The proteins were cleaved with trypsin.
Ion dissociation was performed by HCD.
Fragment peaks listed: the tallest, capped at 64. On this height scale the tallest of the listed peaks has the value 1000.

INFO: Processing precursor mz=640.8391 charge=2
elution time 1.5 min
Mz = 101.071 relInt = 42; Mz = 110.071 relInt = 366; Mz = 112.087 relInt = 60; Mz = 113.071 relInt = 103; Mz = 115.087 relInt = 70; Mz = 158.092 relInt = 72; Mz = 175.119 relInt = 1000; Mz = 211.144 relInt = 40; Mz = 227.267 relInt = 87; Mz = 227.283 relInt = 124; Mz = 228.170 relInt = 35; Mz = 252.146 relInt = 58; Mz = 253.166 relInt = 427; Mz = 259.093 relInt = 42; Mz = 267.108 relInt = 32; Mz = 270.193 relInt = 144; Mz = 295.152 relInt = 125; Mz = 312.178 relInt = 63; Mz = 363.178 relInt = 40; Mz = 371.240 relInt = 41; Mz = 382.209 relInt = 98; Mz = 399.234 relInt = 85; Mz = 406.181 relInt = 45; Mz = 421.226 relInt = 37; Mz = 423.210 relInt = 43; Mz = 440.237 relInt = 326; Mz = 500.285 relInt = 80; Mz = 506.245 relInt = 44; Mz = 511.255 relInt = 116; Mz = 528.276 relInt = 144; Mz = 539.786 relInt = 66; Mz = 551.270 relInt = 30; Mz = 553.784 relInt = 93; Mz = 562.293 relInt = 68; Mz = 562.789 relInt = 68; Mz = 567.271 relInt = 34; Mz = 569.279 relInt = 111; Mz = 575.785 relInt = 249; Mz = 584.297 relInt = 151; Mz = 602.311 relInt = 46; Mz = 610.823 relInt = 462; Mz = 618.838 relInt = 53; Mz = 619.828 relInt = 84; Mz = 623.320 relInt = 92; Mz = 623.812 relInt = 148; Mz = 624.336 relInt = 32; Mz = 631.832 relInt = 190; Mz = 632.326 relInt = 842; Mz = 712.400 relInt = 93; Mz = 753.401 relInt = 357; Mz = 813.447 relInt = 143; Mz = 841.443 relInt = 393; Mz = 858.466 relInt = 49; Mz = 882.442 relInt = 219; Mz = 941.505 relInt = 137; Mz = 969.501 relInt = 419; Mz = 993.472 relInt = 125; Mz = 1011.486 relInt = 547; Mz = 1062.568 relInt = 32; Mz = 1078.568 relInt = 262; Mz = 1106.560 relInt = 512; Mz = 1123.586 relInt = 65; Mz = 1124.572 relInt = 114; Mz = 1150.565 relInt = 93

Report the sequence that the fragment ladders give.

The precursor's neutral mass is 1279.664 Da, given m/z 640.8391 and charge 2+.

y ions read from the C-terminal end; the starting point is water plus a proton (19.018):
y1 175.119: +156.101 = R
y2 312.178: +137.059 = H
y3 440.237: +128.059 = Q
y4 569.279: +129.042 = E
y6 753.401: +184.122 = tentatively A + L/I, order unknown
y7 882.442: +129.041 = E
y8 1011.486: +129.044 = E
Between the last y ion and the whole peptide (MH+): 269.18 = tentatively L/I + R, order unknown

b series, read from the N-terminus, beginning at a proton (1.007):
b2 270.193: +269.186 = tentatively L/I + R, order unknown
b3 399.234: +129.041 = E
b4 528.276: +129.042 = E
b6 712.400: +184.124 = tentatively A + L/I, order unknown
b7 841.443: +129.043 = E
b8 969.501: +128.058 = Q
b9 1106.560: +137.059 = H
From the final b ion to the whole peptide (MH+ minus water): 156.10 = R

So far the sequence reads (269.186 Da)EE(184.124 Da)EQHR, with masses in place of the unread parts.

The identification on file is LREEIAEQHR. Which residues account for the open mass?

269.186: LR, 269.185 by calculation
184.124: IA, 184.121 by calculation
Total: 1279.663 Da calculated, 1279.664 Da from the precursor.

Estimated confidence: confident
Annotation: {"imm. Q": 101.07, "imm. H": 110.07, "imm. R-NH3": 112.09, "y1-NH3+": 158.09, "y1+": 175.12, "b2-NH3+": 253.17, "internal-EE": 259.09, "b2+": 270.19, "y2-NH3+": 295.15, "y2+": 312.18, "a3+": 371.24, "b3-NH3+": 382.21, "b3+": 399.23, "b7++": 421.23, "y3-NH3+": 423.21, "y3+": 440.24, "a4+": 500.29, "y8++": 506.25, "b4-NH3+": 511.26, "b4+": 528.28, "y4-H2O+": 551.27, "b9++": 553.78, "y4+": 569.28, "y9-NH3++": 575.79, "y9++": 584.30, "b5-NH3+": 624.34, "precursor-H2O++": 631.83, "precursor-NH3++": 632.33, "b6+": 712.40, "y6+": 753.40, "a7+": 813.45, "b7+": 841.44, "y7+": 882.44, "a8+": 941.51, "b8+": 969.50, "y8-H2O+": 993.47, "y8+": 1011.49, "a9+": 1078.57, "b9+": 1106.56, "y9-NH3+": 1150.57}